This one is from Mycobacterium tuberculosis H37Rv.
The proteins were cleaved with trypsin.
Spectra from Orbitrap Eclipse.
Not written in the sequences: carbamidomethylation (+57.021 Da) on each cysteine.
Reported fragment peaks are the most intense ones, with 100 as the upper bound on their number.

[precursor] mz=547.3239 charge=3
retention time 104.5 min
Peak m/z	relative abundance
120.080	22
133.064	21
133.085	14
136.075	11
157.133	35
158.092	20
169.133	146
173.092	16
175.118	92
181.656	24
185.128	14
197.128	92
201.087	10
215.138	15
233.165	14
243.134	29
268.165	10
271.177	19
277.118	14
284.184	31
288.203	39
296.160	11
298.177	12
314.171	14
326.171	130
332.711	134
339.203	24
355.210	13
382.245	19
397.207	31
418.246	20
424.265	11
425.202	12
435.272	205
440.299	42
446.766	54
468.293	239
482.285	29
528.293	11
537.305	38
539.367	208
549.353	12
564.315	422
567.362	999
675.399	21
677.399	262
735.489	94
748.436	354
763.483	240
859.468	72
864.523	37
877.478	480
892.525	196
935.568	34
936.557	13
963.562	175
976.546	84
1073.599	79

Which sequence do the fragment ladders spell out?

With m/z 547.3239 and charge 3+, the precursor has a neutral mass of 1638.950 Da.

The y series is read from the C-terminus and starts from water plus a proton (19.018):
y1 175.118: +156.100 = R
y2 288.203: +113.085 = L/I
y3 435.272: +147.069 = F
y4 564.315: +129.043 = E
y5 677.399: +113.084 = L/I
y6 748.436: +71.037 = A
y7 877.478: +129.042 = E
y8 976.546: +99.068 = V
y9 1073.599: +97.053 = P
Delta (MH+ - last y): 566.36 = an unresolved gap

Stepping through the b ions from the N-terminus, beginning from a proton (1.007):
b ion 355.210: +354.203 = an unresolved gap
b ion 468.293: +113.083 = L/I
b ion 567.362: +99.069 = V
b ion 763.483: +196.121 = possibly P + V (order not shown)
b ion 892.525: +129.042 = E
b ion 963.562: +71.037 = A

Sequence with mass gaps: (354.203 Da)LVPVEALEFLR. Each L may be isoleucine.

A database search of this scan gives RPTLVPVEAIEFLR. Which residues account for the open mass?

354.203 Da is RPT, whose residues add up to 354.202.
The whole peptide comes to 1638.946 Da, against 1638.950 measured.

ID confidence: 99%
Assignments:
- 175.118: y_1
- 288.203: y_2
- 435.272: y_3
- 564.315: y_4
- 677.399: y_5
- 339.203: y_5^2+
- 748.436: y_6
- 877.478: y_7
- 976.546: y_8
- 1073.599: y_9
- 537.305: y_9^2+
- 355.210: b_3
- 468.293: b_4
- 567.362: b_5
- 284.184: b_5^2+
- 332.711: b_6^2+
- 763.483: b_7
- 382.245: b_7^2+
- 892.525: b_8
- 446.766: b_8^2+
- 963.562: b_9
- 482.285: b_9^2+
- 158.092: y_1-NH3
- 271.177: y_2-NH3
- 418.246: y_3-NH3
- 859.468: y_7-H2O
- 528.293: y_9-H2O^2+
- 549.353: b_5-H2O
- 440.299: a_4
- 539.367: a_5
- 735.489: a_7
- 935.568: a_9
- 157.133: int AI-CO
- 169.133: int VP-CO
- 173.092: int EA-CO
- 185.128: int AI
- 197.128: int VP
- 201.087: int EA
- 215.138: int TL
- 243.134: int IE
- 277.118: int EF
- 296.160: int EAI-H2O
- 314.171: int EAI
- 326.171: int PVE
- 397.207: int PVEA
- 120.080: imm. F